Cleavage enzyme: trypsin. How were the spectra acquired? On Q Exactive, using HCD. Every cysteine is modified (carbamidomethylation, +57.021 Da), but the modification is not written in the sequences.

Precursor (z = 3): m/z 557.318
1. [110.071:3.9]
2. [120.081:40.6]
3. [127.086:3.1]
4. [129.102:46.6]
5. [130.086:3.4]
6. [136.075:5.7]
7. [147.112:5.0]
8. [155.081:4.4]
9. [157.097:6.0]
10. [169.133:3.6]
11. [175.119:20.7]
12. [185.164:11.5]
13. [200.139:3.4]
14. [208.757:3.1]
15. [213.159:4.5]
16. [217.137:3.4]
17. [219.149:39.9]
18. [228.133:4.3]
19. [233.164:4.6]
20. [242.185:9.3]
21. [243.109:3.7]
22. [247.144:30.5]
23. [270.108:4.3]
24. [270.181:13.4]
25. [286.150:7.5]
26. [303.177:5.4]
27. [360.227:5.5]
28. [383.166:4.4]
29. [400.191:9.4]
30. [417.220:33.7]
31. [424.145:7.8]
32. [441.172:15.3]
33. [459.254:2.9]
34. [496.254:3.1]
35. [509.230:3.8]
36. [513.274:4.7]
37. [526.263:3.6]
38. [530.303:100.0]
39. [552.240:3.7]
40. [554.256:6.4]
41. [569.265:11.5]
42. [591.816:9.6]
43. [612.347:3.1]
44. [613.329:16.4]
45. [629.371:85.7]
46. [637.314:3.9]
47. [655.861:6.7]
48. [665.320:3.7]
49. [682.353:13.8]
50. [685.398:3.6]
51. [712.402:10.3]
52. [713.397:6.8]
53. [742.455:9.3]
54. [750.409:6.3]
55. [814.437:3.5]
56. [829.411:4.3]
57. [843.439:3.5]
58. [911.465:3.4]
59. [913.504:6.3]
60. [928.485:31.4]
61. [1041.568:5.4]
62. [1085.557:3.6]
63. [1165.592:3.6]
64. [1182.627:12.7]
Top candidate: VFIKPGN[+0.9840]GNIVINQR [highly likely]
Backbone bonds with an ion: 11 of 14
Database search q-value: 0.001
Residues whose order the peaks leave open: V1-F2, G6-G8
Peak assignments:
imm F 120.081
int. PG-CO 127.086
int. PG 155.081
y1 175.119
int. IV-CO 185.164
int. NI-CO 200.139
int. IV 213.159
a2 219.149
int. NI 228.133
int. IK 242.185
int. NQ 243.109
b2 247.144
int. PGN[+0.9840] 270.108
y2-NH3 286.150
y2 303.177
b3 360.227
y3-NH3 400.191
y3 417.220
int. PGN[+0.9840]GN 441.172
y4-NH3 513.274
y4 530.303
int. PGN[+0.9840]GNI 554.256
y11++ 591.816
y5-NH3 612.347
y5 629.371
y12++ 655.861
y13++ 712.402
y6 742.455
b8 814.437
b9-NH3 911.465
b9 928.485
b10 1041.568
y10 1085.557
y11-NH3 1165.592
y11 1182.627